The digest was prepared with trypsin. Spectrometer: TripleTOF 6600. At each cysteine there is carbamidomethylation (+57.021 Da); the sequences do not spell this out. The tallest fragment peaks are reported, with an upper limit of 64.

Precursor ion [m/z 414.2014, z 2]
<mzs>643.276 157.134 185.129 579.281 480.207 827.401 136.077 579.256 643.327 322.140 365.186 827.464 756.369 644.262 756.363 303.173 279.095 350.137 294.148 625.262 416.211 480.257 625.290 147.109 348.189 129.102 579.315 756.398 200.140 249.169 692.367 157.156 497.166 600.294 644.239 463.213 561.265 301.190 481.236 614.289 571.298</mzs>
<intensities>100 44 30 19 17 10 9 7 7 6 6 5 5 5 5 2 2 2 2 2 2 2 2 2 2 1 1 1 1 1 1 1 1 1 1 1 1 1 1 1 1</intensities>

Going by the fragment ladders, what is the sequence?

With a charge of 2+, the precursor at m/z 414.2014 amounts to 826.388 Da as a neutral molecule.

y series, read from the C-terminus, starting from water plus a proton (19.018):
y1 147.109: +128.091 = K
y2 294.148: +147.039 = M(+15.99)
y3 365.186: +71.038 = A
y4 480.207: +115.021 = D
y5 643.276: +163.069 = Y
y6 756.363: +113.087 = L/I
What is left from the last y ion to MH+: 71.03 = A

Reading the b ions from the N-terminus, with a proton (1.007) as the start:
b2 185.129: +184.122 = possibly A + L/I (order not shown)
b3 348.189: +163.060 = Y
b4 463.213: +115.024 = D
Final b -> MH+ less water: 346.17 = a stretch that the mass alone does not identify

Result: ALYDAM[Oxidation]K, 826.389 Da (calculated). The masses do not tell L from I, so that choice is not read from the ladders.

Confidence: 99%
Marked peaks:
ion	m/z
y(1)	147.109
y(2)	294.148
y(3)	365.186
y(4)	480.207
y(5)	643.276
y(5)++	322.140
y(6)	756.363
b(2)	185.129
b(3)	348.189
b(4)	463.213
y(1)-H2O	129.102
y(3)-CH4SO	301.190
y(4)-CH4SO	416.211
y(5)-CH4SO	579.281
y(5)-H2O	625.262
y(6)-CH4SO	692.367
a(2)	157.134
precursor	827.401
internal YD	279.095
internal YDA	350.137
internal YDAM[Oxidation]	497.166
imm. Y	136.077